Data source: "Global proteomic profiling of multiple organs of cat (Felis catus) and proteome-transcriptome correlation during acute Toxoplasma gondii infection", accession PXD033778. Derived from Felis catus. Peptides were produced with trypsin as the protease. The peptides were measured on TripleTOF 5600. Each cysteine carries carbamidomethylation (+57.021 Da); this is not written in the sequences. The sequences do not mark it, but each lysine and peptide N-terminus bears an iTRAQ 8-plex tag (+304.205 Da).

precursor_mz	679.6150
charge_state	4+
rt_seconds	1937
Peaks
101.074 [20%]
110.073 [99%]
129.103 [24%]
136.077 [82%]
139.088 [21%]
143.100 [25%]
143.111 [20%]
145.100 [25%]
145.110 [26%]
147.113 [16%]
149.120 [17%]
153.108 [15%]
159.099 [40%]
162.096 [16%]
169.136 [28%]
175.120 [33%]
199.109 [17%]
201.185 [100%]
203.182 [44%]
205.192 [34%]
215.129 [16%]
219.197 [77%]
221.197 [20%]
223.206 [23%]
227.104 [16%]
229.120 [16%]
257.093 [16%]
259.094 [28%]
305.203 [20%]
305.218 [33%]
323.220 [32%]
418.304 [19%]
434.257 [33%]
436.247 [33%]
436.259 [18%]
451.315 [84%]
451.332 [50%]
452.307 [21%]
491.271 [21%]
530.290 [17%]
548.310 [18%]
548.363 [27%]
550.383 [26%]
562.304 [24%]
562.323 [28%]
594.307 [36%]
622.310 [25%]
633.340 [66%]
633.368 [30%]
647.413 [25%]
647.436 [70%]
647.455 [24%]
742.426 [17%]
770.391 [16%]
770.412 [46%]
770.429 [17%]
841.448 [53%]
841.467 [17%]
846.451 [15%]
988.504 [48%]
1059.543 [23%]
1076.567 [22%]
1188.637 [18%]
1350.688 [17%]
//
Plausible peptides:
1) EGAAHAFAQYNLDQFTPVK, confident
Formula: C110[13C]14H187N31[15N]2O35
Theoretical neutral mass: 2714.4278 Da
Error: +1.1 ppm
Explained intensity: 37%
Bonds covered: 13 of 18
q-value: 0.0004
Protein match: F-actin-capping protein subunit alpha-2 (CAPZA2, A0M8S9)
Protein positions: 48-66
Organism: Felis catus
Order taken from the database: N11-T16
Interpreted peaks: imm(H) at 110.073, y1 at 451.315, imm(Y) at 136.077, y3 at 647.436, b4 at 633.340, b6 at 841.448, b7 at 988.504, b5 at 770.412, b9^2 at 594.307, b1 at 434.257, b3 at 562.323, y2 at 550.383, b8 at 1059.543, b2 at 491.271, b8^2 at 530.290, b10 at 1350.688